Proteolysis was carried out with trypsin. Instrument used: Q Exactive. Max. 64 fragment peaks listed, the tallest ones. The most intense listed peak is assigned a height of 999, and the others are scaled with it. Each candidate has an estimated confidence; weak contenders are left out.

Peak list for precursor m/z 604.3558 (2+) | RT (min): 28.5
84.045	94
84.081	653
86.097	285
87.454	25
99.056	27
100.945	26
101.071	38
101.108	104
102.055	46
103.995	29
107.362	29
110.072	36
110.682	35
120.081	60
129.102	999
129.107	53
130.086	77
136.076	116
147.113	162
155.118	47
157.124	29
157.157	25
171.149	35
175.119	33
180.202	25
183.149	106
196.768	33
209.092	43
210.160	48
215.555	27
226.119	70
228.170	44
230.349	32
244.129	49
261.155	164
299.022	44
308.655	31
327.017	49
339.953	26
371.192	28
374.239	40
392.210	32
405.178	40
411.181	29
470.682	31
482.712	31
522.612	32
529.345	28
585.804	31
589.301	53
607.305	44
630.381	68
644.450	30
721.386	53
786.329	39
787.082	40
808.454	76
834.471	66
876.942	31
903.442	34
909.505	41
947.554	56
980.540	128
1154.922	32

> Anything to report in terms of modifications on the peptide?
Modifications to report: none.

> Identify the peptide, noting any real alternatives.
KVATGYTIINK (99%)

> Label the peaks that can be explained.
84.081 imm(K-17); 86.097 imm(L/I); 101.108 a1; 129.102 y1-18; 130.086 y1-17; 136.076 imm(Y); 147.113 y1; 210.160 b2-18; 228.170 b2; 244.129 y2-17; 261.155 y2; 374.239 y3; 721.386 b7; 808.454 y7; 834.471 b8; 909.505 y8; 947.554 b9; 980.540 y9

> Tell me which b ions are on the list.
b2, b7, b8 and b9.

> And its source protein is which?
Homogentisate 1,2-dioxygenase (hgd, A0A8C4HIJ2), residues 250 to 260.

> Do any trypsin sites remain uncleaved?
1, after K1.

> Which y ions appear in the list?
y1, y2, y3, y7, y8 and y9.